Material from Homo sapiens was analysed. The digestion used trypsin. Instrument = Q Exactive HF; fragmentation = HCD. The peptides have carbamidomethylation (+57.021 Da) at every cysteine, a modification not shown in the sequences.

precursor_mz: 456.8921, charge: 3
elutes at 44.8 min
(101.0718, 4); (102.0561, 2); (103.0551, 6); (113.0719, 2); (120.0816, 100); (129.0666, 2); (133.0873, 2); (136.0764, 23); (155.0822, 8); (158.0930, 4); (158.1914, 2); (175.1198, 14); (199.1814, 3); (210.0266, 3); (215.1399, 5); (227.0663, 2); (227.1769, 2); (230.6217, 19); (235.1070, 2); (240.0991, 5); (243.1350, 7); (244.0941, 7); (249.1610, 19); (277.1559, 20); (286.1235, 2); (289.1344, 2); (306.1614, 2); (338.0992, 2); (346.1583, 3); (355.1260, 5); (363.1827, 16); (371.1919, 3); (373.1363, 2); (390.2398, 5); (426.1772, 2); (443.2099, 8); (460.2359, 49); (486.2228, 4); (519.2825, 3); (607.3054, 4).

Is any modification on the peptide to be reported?
No, nothing to report.

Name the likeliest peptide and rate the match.
YLLEQDFPGMR
Estimated confidence: 0.99
Other contenders: none close

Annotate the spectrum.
{"120.0816": "imm. F", "460.2359": "y4", "136.0764": "imm. Y", "277.1559": "b2", "230.6217": "y4++", "249.1610": "a2", "363.1827": "y3", "175.1198": "y1", "155.0822": "internal-PG", "443.2099": "y4-NH3", "243.1350": "internal-LE", "244.0941": "internal-QD", "215.1399": "internal-LE-CO", "390.2398": "b3", "355.1260": "internal-EQD-H2O", "101.0718": "imm. Q", "158.0930": "y1-NH3", "607.3054": "y5", "486.2228": "internal-LEQD", "519.2825": "b4", "371.1919": "internal-LEQ", "346.1583": "y3-NH3", "199.1814": "internal-LL-CO", "227.1769": "internal-LL", "306.1614": "y2", "373.1363": "internal-EQD", "289.1344": "y2-NH3", "286.1235": "internal-PGM", "102.0561": "imm. E"}

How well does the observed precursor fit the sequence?
That is an error of +0.1 ppm, since the calculated m/z is 456.8921.

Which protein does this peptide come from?
EH domain-containing protein 3 (EHD3, Q9NZN3), residues 77 to 87 (shared; other genes: 1).

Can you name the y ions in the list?
y1, y2, y3, y4 and y5.

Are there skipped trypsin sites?
No missed cleavages.